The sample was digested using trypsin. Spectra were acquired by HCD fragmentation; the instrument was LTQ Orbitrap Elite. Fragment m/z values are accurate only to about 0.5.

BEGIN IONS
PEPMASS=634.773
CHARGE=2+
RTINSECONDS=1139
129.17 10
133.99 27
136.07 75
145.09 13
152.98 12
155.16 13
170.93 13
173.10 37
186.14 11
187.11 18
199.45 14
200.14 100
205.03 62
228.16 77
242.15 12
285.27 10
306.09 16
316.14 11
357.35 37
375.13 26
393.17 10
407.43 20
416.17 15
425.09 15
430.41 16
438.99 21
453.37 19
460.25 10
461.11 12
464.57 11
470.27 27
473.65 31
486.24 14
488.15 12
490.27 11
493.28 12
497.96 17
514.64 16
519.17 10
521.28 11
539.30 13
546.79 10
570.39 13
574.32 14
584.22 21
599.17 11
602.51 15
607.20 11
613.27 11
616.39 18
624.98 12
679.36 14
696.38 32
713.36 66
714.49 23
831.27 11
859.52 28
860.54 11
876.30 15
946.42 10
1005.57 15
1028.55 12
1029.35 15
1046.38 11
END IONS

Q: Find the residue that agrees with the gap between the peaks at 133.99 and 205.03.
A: The two peaks differ by 71.04; this matches alanine (A), residue mass 71.04.

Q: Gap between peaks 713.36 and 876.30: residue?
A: The residue matching the gap of 162.94 is tyrosine (Y), residue mass 163.06.

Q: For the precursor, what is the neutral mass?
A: 1267.531 Da. Working: subtract the proton mass 1.00728 from the m/z, then multiply by 2.

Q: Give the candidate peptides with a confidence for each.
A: NIGNANEYSTAD
Confidence in the match: near certain, 99%

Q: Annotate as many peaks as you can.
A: y1 133.99; y2 205.03; y3 306.09; y4 393.17; b2 228.16; b5 470.27; b6 584.22; b7 713.36; b8 876.30; y4-H2O 375.13; b9-NH3 946.42; b10-H2O 1046.38; a2 200.14; imm Y 136.07; b7 iso1 714.49

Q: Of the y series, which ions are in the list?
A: y1, y2, y3 and y4.

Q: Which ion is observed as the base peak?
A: m/z: 200.14 | Ion: a2 | Description: the first 2 residues (NI), charge 1+, minus CO

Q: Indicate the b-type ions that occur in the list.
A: b2, b5, b6, b7 and b8.